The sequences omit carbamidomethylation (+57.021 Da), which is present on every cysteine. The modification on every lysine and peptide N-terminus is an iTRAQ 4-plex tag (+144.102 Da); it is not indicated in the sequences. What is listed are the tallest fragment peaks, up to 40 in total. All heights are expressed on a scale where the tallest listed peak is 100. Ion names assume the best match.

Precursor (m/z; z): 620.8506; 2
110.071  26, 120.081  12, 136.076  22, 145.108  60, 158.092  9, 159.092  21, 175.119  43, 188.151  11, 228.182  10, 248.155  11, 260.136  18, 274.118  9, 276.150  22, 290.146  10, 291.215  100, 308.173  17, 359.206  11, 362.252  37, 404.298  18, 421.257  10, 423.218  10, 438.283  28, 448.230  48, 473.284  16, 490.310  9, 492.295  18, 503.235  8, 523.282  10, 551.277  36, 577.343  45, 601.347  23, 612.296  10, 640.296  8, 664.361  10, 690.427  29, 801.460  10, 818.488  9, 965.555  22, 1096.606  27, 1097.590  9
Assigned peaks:
291.22	y1 +K
362.25	y2 +A
490.31	y3 +Q
577.34	y4 +S
690.43	y5 +L
818.49	y6 +Q
965.56	y7 +F
276.15	b1 +M
423.22	b2 +F
551.28	b3 +Q
664.36	b4 +L
473.28	y3-NH3
801.46	y6-NH3
248.16	a1
523.28	a3
120.08	F immonium
145.11	whole tag
Suggested sequence: MFQLSQAK (prob. 99%)
Modifications: only the fixed ones
Monoisotopic mass: 1239.6889 Da
Intensity explained: 52%
Backbone bonds with an ion: 7 of 7
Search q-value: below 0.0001
Protein: Alpha-mannosidase 2C1 (Man2c1, Q91W89)
Taxon: Mus musculus
Neutral mass: 1239.687 Da
Order not fixed by the main ion series: none

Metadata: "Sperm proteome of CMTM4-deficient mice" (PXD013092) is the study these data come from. The sample was prepared from Mus musculus. Sample details: material: sperm; itraq mix: Cmtm4 knockout and wild type. Digestion of the proteins employed trypsin. Instrument | Q Exactive.